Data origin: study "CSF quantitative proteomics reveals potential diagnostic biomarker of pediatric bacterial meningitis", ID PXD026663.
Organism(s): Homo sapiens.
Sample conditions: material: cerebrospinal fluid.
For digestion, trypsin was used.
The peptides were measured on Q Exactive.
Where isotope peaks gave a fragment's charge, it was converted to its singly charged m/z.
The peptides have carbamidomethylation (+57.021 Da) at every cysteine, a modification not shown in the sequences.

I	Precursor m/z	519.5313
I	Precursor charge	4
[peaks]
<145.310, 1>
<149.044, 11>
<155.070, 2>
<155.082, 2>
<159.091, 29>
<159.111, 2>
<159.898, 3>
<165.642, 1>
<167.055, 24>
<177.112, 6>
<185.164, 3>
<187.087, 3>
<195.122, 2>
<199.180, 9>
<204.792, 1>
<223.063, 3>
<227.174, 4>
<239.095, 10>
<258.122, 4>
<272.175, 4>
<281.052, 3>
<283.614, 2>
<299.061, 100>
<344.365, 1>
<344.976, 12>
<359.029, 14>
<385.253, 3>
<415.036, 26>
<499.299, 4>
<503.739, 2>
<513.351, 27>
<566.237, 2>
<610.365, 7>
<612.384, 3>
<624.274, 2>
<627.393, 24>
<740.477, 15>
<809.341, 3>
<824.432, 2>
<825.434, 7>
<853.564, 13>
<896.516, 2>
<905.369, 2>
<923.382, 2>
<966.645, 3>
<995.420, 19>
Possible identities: {"GGPSDHEATAWILINPLRK": 0.90}
Theoretical neutral mass: 2074.0960 Da | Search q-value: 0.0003 | Protein: Insulin-like growth factor-binding protein-like 1 (IGFBPL1, Q8WX77) | Residues: 217-235 | Species: Homo sapiens | Residues whose order the peaks leave open: G1-T9, P16-K19
Interpreted peaks: Imm-W = 159.091, y4 = 513.351, y5-NH3 = 610.365, y10²⁺ = 612.384, y5 = 627.393, y6 = 740.477, y7 = 853.564, b10-H2O = 905.369, b10 = 923.382, y8 = 966.645